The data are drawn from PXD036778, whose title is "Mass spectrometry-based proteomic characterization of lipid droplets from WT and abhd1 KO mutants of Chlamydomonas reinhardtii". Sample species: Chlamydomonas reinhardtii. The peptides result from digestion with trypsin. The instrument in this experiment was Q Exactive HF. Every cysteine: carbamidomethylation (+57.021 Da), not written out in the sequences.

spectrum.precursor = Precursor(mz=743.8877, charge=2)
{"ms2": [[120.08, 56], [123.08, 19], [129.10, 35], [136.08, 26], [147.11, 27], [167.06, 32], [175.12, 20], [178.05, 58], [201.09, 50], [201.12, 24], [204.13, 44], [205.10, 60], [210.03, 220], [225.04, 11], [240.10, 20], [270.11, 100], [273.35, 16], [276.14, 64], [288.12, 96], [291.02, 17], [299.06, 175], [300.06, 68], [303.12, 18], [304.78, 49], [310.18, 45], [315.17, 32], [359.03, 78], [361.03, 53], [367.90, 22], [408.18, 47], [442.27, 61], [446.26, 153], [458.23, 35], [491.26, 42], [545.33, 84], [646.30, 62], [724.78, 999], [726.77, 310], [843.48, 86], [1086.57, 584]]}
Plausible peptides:
1) AESLGDAANLVLEGK [near certain, 99%]
Mods: none; Calculated monoisotopic mass: 1485.7675 Da; Mass error: -4.5 ppm; Cleavages seen: 9 of 14; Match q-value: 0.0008; Protein match: Protein ENHANCED DISEASE RESISTANCE 2 C-terminal domain-containing protein (CHLRE_17g745697v5, A0A2K3CS36); Observed mass: 1485.761 Da
Ions assigned: y1-H2O+ (129.10), y1+ (147.11), b2+ (201.09), y2+ (204.13), b3-H2O+ (270.11), b3+ (288.12), y3-H2O+ (315.17), y4+ (446.26), b5+ (458.23), y5+ (545.33), y8+ (843.48), y11+ (1086.57)